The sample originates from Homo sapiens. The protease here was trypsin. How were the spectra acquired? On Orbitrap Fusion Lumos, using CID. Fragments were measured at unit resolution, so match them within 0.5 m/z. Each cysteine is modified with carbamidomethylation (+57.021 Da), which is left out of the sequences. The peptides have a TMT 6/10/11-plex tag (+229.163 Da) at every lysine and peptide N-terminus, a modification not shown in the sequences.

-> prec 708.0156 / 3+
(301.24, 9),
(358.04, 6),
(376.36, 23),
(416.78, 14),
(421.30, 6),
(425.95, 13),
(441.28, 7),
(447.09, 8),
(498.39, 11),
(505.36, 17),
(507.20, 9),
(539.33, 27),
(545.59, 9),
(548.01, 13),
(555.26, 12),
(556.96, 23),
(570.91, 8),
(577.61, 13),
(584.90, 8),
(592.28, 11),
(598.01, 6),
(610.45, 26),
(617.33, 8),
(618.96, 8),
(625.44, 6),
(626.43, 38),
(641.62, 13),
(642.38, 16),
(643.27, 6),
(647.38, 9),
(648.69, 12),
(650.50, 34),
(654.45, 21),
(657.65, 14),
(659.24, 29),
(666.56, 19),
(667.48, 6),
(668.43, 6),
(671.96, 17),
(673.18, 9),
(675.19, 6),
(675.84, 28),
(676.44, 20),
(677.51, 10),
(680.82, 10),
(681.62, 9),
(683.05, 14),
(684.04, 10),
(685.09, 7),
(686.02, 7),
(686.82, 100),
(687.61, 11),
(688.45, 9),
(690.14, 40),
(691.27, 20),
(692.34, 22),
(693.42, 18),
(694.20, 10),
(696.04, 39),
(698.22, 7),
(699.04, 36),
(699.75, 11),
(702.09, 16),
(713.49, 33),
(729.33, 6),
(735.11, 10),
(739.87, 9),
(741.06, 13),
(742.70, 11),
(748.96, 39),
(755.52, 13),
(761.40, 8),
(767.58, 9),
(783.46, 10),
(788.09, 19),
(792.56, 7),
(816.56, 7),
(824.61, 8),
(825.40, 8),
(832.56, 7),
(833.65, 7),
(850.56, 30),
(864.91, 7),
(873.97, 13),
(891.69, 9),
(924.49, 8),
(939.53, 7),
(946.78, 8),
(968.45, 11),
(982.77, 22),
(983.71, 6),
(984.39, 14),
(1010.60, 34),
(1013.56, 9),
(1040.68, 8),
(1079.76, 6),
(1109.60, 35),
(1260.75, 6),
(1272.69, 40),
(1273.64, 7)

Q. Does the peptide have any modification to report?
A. No, there is none to report.

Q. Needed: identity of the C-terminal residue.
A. K, lysine.

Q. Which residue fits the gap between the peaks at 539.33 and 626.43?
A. Gap: 87.10 | Match: serine (S) | Residue mass: 87.03

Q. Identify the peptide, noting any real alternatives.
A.
#1 DFSNMGEVYHSSYK (99%)

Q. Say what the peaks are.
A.
- y1 +K, 376.36
- y2 +Y, 539.33
- y3 +S, 626.43
- y4 +S, 713.49
- y5 +H, 850.56
- y5^2, 425.95
- y6 +Y, 1013.56
- y7^2 +V, 556.96
- b7, 1010.60
- b8 +V, 1109.60
- b8^2, 555.26
- b9 +Y, 1272.69
- b11^2 +HS, 748.96
- b12^2 +S, 792.56
- b13^2 +Y, 873.97
- y5-18, 832.56
- b4-17, 676.44
- b11-18^2, 739.87
- b12-18^2, 783.46
- precursor-18^3, 702.09
- b4-17 M+1, 677.51
- b9 M+1, 1273.64

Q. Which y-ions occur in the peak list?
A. y1, y2, y3, y4, y5, y6 and y7.

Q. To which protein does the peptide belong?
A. SUN domain-containing ossification factor (SUCO, Q9UBS9), residues 1146 to 1159.

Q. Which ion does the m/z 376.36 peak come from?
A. The peak at m/z 376.36 comes from y1, that is, the last residue (K), charge 1+.

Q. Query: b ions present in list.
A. b7, b8, b9, b11, b12 and b13.